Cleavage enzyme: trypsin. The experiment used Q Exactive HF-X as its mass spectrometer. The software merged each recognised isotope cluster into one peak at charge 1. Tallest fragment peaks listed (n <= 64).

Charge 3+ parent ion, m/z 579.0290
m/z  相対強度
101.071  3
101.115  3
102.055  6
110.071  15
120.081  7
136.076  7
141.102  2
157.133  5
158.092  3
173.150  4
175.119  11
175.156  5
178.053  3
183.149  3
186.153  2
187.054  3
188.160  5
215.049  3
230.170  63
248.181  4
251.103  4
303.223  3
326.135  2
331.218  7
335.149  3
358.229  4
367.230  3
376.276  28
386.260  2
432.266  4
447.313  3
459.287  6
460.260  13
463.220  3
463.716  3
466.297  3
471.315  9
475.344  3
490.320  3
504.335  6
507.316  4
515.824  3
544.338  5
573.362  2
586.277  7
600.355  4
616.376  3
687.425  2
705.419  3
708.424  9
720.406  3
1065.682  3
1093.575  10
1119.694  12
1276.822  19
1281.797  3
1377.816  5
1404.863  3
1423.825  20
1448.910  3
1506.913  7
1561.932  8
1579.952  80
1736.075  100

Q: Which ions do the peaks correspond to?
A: 101.071 -> imm(Q), 102.055 -> imm(E), 120.081 -> imm(F), 230.170 -> intact tag, 303.223 -> a1, 331.218 -> b1, 376.276 -> y1, 432.266 -> a2, 460.260 -> b2, 504.335 -> y2, 616.376 -> b7 2+, 708.424 -> y4, 1065.682 -> y5, 1404.863 -> y8

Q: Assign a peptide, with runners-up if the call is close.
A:
- [TMT6plex]-TEPIK[TMT6plex]GFQK[TMT6plex], probability 99%

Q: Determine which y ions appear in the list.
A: y1, y2, y4, y5 and y8.